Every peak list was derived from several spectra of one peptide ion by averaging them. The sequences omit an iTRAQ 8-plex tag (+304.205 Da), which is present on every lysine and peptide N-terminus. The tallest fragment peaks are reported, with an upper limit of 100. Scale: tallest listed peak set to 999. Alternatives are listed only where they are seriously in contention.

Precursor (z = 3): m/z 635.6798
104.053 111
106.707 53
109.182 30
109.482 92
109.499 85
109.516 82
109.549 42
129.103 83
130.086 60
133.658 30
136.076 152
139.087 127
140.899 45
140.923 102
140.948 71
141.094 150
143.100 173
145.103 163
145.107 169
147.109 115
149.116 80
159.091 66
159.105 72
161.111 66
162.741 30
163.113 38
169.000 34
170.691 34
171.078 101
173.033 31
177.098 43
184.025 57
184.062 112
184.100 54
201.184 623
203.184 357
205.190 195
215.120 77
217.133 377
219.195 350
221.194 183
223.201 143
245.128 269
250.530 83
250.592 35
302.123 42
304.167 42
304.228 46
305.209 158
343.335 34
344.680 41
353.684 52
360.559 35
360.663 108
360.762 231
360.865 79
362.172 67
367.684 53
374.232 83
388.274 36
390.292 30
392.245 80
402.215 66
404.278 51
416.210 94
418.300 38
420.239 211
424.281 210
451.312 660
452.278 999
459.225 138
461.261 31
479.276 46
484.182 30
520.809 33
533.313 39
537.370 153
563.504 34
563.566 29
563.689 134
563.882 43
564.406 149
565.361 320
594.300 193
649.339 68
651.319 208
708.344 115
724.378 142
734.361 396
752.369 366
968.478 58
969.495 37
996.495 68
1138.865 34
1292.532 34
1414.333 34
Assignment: SSDGTPFVDMLK, 99%
Modifications: only the fixed ones
Molecular formula: C70[13C]14H137N19[15N]2O26S
Monoisotopic mass: 1904.0175 Da
Explained intensity: 22%
Fragment ions: y1+ 451.31; y2+ 564.41; b1+ 392.25; b2+ 479.28; b3+ 594.30; b4+ 651.32; b5+ 752.37; b7+ 996.50; b2-H2O+ 461.26; b5-H2O+ 734.36; a5+ 724.38; imm(M) 104.05; whole tag 305.21

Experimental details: The sample comes from Arabidopsis thaliana. Fragmentation = HCD.